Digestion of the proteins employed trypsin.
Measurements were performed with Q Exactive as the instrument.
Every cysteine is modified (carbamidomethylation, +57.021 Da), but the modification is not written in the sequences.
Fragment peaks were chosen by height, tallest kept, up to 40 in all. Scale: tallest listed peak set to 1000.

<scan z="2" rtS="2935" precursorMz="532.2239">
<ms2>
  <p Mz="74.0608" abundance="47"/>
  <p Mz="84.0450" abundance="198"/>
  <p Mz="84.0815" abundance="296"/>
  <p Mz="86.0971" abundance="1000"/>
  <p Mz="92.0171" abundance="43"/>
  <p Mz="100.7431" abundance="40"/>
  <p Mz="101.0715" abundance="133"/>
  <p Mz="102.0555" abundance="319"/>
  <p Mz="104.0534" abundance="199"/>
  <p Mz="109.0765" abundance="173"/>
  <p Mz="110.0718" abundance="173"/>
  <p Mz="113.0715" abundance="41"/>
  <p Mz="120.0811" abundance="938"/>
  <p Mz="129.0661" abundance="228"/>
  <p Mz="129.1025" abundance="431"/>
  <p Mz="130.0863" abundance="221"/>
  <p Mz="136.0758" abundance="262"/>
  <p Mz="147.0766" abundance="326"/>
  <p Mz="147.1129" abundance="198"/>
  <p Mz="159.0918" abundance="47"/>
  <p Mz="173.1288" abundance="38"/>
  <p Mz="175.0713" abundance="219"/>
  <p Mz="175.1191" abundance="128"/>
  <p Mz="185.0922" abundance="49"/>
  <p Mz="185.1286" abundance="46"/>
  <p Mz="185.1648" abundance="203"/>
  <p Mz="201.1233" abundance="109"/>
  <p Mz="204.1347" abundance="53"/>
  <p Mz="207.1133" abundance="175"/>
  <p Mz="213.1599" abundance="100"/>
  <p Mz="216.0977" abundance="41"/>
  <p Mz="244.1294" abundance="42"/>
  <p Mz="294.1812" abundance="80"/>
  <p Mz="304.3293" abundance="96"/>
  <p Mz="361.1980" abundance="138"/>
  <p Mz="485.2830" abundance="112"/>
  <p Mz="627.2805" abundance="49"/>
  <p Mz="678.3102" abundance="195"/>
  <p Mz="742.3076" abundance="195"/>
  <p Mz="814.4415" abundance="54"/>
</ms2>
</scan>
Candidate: SSFDM[Oxidation]DAFK
How sure: 0.99
Modifications: oxidation on M5 | Bond coverage: 5 of 8 | Residues the ladder does not order: M5-A7
Annotation:
120.0811: imm(F)
129.1025: y1-H2O+
147.0766: a2+
84.0815: imm(K-NH3)
130.0863: y1-NH3+
175.0713: b2+
104.0534: imm(M)
147.1129: y1+
742.3076: y6+
678.3102: y6-CH4SO+
294.1812: y2+
627.2805: y5+